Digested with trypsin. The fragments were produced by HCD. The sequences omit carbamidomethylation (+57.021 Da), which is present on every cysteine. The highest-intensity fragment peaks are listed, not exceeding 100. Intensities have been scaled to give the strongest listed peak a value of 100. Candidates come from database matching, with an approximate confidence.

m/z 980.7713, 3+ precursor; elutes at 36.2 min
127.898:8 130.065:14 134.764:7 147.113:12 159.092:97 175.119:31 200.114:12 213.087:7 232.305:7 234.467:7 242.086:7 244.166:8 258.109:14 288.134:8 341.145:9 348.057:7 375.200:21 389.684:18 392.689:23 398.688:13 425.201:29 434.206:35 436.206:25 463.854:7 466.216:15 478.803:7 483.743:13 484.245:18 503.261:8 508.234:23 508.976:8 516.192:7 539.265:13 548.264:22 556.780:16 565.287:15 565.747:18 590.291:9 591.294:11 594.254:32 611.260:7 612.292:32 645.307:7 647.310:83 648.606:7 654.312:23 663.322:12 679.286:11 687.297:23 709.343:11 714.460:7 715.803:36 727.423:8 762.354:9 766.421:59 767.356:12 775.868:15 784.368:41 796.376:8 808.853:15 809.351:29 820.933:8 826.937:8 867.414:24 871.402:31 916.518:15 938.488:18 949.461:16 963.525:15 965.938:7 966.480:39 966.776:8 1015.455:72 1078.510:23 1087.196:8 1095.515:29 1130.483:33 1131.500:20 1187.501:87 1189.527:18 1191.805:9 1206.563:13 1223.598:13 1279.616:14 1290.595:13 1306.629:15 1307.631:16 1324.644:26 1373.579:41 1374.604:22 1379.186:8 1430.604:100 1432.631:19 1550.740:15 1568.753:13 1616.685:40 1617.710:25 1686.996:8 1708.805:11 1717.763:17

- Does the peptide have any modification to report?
  Yes. To be listed: carbamylation on the N-terminus.

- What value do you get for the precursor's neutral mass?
  It is 2939.292 Da, since (m/z − 1.00728) × 3 gives that value.

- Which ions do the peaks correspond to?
  175.119,y1
375.200,y3
503.261,y4
590.291,y5
647.310,y6
784.368,y7
392.689,y7++
871.402,y8
436.206,y8++
1015.455,y10
508.234,y10++
1130.483,y11
565.747,y11++
1187.501,y12
594.254,y12++
1373.579,y13
687.297,y13++
1430.604,y14
715.803,y14++
1616.685,y15
808.853,y15++
1717.763,y16
200.114,b1
466.216,b3
565.287,b4
709.343,b6
796.376,b7
398.688,b7++
867.414,b8
434.206,b8++
966.480,b9
483.743,b9++
1095.515,b10
548.264,b10++
1223.598,b11
612.292,b11++
1324.644,b12
767.356,y7-NH3
389.684,b7-H2O++
425.201,b8-H2O++
949.461,b9-NH3
1078.510,b10-NH3
539.265,b10-H2O++
1206.563,b11-NH3
1306.629,b12-H2O
654.312,b12-NH3++
775.868,b14-NH3++
1374.604,b26-H2O++
938.488,a9
258.109,int(EQ)
288.134,int(TW)
159.092,imm. W
1307.631,b12-H2O isotope

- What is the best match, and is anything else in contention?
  {"[Carbamyl]-RHEVGSSAVEQTWGWGDGSSHGSQAER": "99%"}

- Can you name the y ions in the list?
  y1, y3, y4, y5, y6, y7, y8, y10, y11, y12, y13, y14, y15 and y16.

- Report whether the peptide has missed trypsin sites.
  1 missed, following R1.

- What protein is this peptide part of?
  Apolipoprotein B receptor (APOBR, Q0VD83), residues 89 to 115.

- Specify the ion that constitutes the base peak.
  The ion y14 gives the peak at m/z 1430.604; it corresponds to the last 14 residues (GWGDGSSHGSQAER), charge 1+.